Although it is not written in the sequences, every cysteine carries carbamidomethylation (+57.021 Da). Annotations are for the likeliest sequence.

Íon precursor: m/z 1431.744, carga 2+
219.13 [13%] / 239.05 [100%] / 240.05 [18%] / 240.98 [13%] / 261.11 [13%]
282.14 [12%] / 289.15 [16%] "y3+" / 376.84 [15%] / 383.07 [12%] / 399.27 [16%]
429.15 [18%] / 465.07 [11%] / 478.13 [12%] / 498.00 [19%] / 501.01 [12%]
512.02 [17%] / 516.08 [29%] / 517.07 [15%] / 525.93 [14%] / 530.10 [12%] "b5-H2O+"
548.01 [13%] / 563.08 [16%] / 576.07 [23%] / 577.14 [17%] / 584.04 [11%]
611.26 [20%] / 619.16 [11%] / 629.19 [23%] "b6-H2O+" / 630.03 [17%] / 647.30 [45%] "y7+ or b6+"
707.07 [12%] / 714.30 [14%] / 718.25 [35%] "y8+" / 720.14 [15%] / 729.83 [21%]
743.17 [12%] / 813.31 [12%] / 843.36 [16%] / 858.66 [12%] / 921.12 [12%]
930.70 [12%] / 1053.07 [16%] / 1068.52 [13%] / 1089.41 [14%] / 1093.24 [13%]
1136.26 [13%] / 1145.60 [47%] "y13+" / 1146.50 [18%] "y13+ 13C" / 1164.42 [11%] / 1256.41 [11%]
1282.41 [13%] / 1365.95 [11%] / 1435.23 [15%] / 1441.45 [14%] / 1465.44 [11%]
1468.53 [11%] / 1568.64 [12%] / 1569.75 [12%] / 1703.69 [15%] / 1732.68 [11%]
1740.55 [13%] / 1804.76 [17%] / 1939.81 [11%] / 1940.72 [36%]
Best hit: LSMESVLVTVTATM(ox)THGSALVAAGTEAAK
Est. probability: 75%
Also possible: LSM(ox)ESVLVTVTATMTHGSALVAAGTEAAK, probability 15%
The site of the modification is ambiguous.
Neutral mass: 2861.473 Da

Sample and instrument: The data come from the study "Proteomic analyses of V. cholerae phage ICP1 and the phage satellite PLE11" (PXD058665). Species in the dataset: Vibrio cholerae O1 biovar El Tor str. N16961 and Vibrio phage ICP1_2006_E. Sample details: strain: ICP1_2006_Dha_E deltaCRISPR deltacas2-3; material: purified ICP1 virions; genotype: PLE-negative host; treatment: infection with ICP1_2006_Dha_E deltaCRISPR deltacas2-3 at MOI 2.5. The protease here was trypsin. Fragmentation was carried out by HCD, with Orbitrap Fusion Lumos as the instrument. Fragment m/z values are accurate only to about 0.5.